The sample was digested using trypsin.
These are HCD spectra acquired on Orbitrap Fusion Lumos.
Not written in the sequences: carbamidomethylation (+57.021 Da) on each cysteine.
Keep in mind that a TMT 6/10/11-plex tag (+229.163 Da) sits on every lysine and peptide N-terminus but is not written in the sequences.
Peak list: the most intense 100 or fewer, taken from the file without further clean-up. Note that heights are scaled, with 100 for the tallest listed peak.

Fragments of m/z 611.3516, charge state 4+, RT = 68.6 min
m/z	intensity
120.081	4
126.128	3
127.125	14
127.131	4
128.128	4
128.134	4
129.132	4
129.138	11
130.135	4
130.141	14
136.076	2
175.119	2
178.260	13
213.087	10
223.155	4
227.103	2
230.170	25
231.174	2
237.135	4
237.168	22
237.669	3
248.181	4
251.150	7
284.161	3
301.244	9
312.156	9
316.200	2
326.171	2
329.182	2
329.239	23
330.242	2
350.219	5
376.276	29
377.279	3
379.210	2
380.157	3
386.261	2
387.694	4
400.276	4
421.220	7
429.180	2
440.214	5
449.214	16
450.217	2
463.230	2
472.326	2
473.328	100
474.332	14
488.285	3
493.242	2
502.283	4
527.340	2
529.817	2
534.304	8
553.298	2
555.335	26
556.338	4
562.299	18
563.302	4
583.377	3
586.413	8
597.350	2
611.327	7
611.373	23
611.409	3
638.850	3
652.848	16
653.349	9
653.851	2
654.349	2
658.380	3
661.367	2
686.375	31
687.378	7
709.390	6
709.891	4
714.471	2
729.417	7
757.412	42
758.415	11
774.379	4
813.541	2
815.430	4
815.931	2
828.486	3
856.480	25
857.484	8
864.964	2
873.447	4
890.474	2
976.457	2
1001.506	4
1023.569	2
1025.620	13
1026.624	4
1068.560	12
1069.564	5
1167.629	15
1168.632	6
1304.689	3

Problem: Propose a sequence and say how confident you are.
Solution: VPEMAVPDVHLPDVQLPK (confidence 99%)

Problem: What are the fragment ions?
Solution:
- tag reporter, 126.128
- tag reporter, 127.125
- tag reporter, 127.131
- tag reporter, 128.128
- tag reporter, 128.134
- tag reporter, 129.132
- tag reporter, 129.138
- tag reporter, 130.135
- tag reporter, 130.141
- int(PD), 213.087
- int(HL-CO), 223.155
- int(PE), 227.103
- intact tag, 230.170
- intact tag M+1, 231.174
- int(VH), 237.135
- y2^2, 237.168
- y2^2 M+1, 237.669
- int(HL), 251.150
- a1, 301.244
- int(VPD), 312.156
- int(LPD), 326.171
- b1, 329.239
- b1 M+1, 330.242
- int(VHL), 350.219
- y1, 376.276
- y1 M+1, 377.279
- int(PEMA), 429.180
- int(PDVQ), 440.214
- int(PDVH), 449.214
- int(PDVH) M+1, 450.217
- int(HLPD), 463.230
- y2, 473.328
- y2 M+1, 474.332
- a3, 527.340
- int(PDVQL), 553.298
- b3, 555.335
- b3 M+1, 556.338
- int(PDVHL), 562.299
- int(PDVHL) M+1, 563.302
- y3, 586.413
- b10^2, 652.848
- b10^2 M+1, 653.349
- b10^2 M+2, 653.851
- b10^2 M+3, 654.349
- a4, 658.380
- b4, 686.375
- b4 M+1, 687.378
- b11^2, 709.390
- b11^2 M+1, 709.891
- y4, 714.471
- a5, 729.417
- b5, 757.412
- b5 M+1, 758.415
- y5, 813.541
- b13^2, 815.430
- b13^2 M+1, 815.931
- a6, 828.486
- b6, 856.480
- b6 M+1, 857.484
- b14^2, 864.964
- y7, 1025.620
- y7 M+1, 1026.624
- b8, 1068.560
- b8 M+1, 1069.564
- b9, 1167.629
- b9 M+1, 1168.632
- b10, 1304.689

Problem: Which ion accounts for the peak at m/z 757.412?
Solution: m/z 757.412 is due to b5, that is, the first 5 residues (VPEMA), charge 1+.